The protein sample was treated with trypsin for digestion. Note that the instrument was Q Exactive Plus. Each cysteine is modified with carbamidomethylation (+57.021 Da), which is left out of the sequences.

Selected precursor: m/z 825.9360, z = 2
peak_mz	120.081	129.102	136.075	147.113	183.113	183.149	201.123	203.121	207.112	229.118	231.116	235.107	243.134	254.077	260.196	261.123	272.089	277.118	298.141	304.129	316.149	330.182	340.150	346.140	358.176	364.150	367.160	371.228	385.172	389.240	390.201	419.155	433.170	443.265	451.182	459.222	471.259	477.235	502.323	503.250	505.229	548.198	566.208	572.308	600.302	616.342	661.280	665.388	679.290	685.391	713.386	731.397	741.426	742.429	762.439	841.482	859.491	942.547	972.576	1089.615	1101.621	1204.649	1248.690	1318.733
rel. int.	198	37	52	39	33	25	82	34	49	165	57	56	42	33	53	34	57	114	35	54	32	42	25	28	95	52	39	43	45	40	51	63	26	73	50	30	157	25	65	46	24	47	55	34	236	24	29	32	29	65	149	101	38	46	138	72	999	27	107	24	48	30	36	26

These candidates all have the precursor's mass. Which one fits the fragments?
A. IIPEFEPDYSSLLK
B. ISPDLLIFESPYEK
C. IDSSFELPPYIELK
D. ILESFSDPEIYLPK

C
Matched b and y fragment ions: 2 for A, 2 for B, 13 for C and 3 for D.

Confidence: 99%
Peak annotations:
ion	m/z
imm. F	120.081
y1-H2O	129.102
imm. Y	136.075
y1	147.113
a2	201.123
int SF-CO	207.112
b2	229.118
int SF	235.107
int EL	243.134
y2	260.196
int PY	261.123
int FE	277.118
b3-H2O	298.141
b3	316.149
int SFE-H2O	346.140
int PPY	358.176
int SFE	364.150
y3-H2O	371.228
b4-H2O	385.172
y3	389.240
int FEL	390.201
int SSFE	451.182
int LPPY	471.259
int SFEL	477.235
y4	502.323
int PYIE	503.250
int PPYIE	600.302
b6-H2O	661.280
y5	665.388
b6	679.290
int PPYIEL	713.386
y6	762.439
y7-H2O	841.482
y7	859.491
y8	972.576
y9	1101.621
y10	1248.690